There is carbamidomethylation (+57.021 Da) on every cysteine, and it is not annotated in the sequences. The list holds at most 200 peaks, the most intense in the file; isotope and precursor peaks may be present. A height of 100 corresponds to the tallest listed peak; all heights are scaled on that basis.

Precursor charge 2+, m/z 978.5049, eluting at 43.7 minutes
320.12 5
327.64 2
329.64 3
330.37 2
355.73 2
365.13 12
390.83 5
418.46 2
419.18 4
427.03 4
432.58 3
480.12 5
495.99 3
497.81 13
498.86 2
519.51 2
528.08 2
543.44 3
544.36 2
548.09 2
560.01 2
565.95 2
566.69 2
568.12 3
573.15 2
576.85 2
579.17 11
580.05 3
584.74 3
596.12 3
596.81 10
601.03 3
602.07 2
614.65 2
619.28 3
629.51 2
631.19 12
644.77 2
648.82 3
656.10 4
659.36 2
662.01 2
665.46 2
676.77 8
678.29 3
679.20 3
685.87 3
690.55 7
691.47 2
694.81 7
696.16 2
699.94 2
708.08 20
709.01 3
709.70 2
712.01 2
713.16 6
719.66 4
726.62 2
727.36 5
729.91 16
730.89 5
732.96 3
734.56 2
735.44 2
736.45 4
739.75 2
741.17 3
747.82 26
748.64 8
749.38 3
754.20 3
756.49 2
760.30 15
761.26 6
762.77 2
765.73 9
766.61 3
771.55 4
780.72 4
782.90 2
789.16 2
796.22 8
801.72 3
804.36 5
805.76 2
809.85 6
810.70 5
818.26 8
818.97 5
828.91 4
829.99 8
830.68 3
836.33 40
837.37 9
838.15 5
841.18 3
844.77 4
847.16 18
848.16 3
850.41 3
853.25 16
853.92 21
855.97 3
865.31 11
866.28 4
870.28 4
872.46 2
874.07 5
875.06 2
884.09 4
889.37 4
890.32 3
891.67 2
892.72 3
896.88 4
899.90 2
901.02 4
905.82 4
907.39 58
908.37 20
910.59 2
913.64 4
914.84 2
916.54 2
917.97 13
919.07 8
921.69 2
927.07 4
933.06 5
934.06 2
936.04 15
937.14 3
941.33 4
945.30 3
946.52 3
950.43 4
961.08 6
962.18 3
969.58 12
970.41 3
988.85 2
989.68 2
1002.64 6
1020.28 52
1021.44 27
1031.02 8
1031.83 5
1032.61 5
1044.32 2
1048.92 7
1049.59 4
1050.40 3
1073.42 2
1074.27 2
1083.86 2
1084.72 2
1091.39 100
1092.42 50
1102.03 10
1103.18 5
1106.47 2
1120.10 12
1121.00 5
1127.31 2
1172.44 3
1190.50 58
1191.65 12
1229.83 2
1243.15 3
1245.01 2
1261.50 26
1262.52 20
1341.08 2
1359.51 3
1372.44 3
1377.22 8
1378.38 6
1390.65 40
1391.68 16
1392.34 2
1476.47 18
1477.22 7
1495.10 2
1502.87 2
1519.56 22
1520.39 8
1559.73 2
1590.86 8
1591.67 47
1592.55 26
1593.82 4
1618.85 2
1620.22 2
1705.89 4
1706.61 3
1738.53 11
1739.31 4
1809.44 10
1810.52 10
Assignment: SYSVEEAVALAKEVDFAK
Reliability: secure, 99%
Alternatives: -
Modifications: none
Monoisotopic mass: 1954.9888 Da
Precursor mass error: +3.3 ppm
Backbone bonds with an ion: 14 of 17
Organism: Trichococcus patagoniensis
Order taken from the database: S1-Y2, S3-V4, A17-K18
Ion assignments: y3 365.13; y4 480.12; b5-H2O 548.09; b5 565.95; y5 579.17; y5 13C 580.05; y12 2+ 631.19; y6 708.08; y6 13C 709.01; y14 2+ 760.30; y7-H2O 818.26; y7 836.33; y7 13C 837.37; b8-H2O 847.16; b8-H2O 13C 848.16; y16 2+ 853.25; b8 865.31; b8 13C 866.28; y8 907.39; y8 13C 908.37; b9 936.04; b9 13C 937.14; precursor-H2O 2+ 969.58; y9 1020.28; y9 13C 1021.44; y10-H2O 1073.42; y10 1091.39; y10 13C 1092.42; y11-H2O 1172.44; y11 1190.50; y11 13C 1191.65; y12 1261.50; y12 13C 1262.52; b13-H2O 1359.51; y13 1390.65; y13 13C 1391.68; b14 1476.47; y14 1519.56; y14 13C 1520.39; b15 1591.67; b15 13C 1592.55; b16 1738.53

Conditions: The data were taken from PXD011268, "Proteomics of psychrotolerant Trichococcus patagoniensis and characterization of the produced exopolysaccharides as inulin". The specimen is from Trichococcus patagoniensis. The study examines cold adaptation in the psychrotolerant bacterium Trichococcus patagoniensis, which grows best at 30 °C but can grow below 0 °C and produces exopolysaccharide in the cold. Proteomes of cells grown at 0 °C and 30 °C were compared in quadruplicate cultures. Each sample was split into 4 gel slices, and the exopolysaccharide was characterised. Cells lysed by French press; 40 µg protein run briefly on SDS gel, Coomassie stained, reduced and carbamidomethylated, cut into 4 slices, in-gel trypsin digestion; nanoLC–LTQ-Orbitrap XL MS/MS. The sample: strain: DSM 18806T; material: cells; treatment: growth at 30 °C; extract: French press lysate, in-gel tryptic digest; fraction: gel slice c. Peptides were produced with trypsin as the protease. The data were collected using CID fragmentation. Fragment m/z values are accurate only to about 0.5.